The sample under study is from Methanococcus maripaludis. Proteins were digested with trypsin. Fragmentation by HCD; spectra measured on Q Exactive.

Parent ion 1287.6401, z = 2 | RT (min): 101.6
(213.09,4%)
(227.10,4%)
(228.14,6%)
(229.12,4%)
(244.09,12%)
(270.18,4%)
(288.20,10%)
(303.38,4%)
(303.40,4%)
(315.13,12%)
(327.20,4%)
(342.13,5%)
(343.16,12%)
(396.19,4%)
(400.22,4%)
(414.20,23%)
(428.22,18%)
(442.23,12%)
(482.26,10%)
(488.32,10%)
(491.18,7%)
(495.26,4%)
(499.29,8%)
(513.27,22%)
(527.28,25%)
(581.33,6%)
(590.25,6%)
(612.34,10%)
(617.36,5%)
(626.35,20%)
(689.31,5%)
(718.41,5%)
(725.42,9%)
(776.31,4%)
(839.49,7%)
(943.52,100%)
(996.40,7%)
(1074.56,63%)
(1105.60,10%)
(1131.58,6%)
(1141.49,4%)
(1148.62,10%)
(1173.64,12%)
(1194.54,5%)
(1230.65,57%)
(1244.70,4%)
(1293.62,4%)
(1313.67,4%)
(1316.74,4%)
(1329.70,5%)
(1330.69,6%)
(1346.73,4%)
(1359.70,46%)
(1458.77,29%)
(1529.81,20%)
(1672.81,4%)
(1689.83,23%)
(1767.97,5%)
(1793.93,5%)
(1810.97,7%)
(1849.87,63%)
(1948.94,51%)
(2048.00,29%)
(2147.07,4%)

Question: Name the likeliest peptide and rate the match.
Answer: AIDGAVVVC(+57.02)C(+57.02)AVEGVMPQTETVLR
Reliability: near certain, 99%

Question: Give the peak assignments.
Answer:
228.14 int. GAV
229.12 int. ID
244.09 int. DGA
270.18 int. AVV
288.20 y2
327.20 int. GAVV
343.16 int. DGAV
400.22 a5
428.22 b5
488.32 y4
491.18 int. VC(+57.02)C(+57.02)A
499.29 a6
527.28 b6
617.36 y5
626.35 b7
718.41 y6
725.42 b8
943.52 y8
1074.56 y9
1173.64 y10
1230.65 y11
1359.70 y12
1458.77 y13
1529.81 y14
1672.81 y15-NH3
1689.83 y15
1849.87 y16
1948.94 y17
2048.00 y18
2147.07 y19

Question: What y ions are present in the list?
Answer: y2, y4, y5, y6, y8, y9, y10, y11, y12, y13, y14, y15, y16, y17, y18 and y19.

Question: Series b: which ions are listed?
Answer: b5, b6, b7 and b8.